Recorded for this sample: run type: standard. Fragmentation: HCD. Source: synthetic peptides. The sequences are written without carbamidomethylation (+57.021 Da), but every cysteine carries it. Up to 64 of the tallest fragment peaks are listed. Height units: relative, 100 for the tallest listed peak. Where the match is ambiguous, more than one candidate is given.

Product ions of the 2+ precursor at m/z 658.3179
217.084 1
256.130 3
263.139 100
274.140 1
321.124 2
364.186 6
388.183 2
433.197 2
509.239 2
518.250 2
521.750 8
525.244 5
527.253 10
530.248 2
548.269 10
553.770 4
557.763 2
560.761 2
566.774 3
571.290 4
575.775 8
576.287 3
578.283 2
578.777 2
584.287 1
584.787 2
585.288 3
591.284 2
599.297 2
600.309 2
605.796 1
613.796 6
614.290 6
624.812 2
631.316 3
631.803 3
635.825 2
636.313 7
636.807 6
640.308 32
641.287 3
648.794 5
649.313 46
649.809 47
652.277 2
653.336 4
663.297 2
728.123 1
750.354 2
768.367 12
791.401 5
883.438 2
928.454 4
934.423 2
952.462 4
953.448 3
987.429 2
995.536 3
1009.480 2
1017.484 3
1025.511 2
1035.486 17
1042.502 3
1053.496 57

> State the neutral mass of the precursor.
M = (m/z − 1.00728) × 2 = 1314.621 Da.

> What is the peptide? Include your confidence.
SSVNHKDPSTPF (99%)

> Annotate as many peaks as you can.
256.130 = b(3)-H2O | 263.139 = y(2) | 274.140 = b(3) | 364.186 = y(3) | 388.183 = b(4) | 518.250 = b(10)-H2O^2 | 521.750 = y(9)^2 | 525.244 = b(5) | 527.253 = b(10)^2 | 548.269 = y(5) | 566.774 = b(11)-H2O^2 | 571.290 = y(10)^2 | 575.775 = b(11)^2 | 605.796 = y(11)-H2O^2 | 636.313 = b(6)-NH3 | 649.313 = precursor-H2O^2 | 649.809 = precursor-NH3^2 | 653.336 = b(6) | 663.297 = y(6) | 750.354 = b(7)-H2O | 768.367 = b(7) | 791.401 = y(7) | 928.454 = y(8) | 934.423 = b(9)-H2O | 952.462 = b(9) | 1035.486 = b(10)-H2O | 1042.502 = y(9) | 1053.496 = b(10)

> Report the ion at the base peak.
At m/z 263.139 the ion is y(2), which denotes the last 2 residues (PF), charge 1+.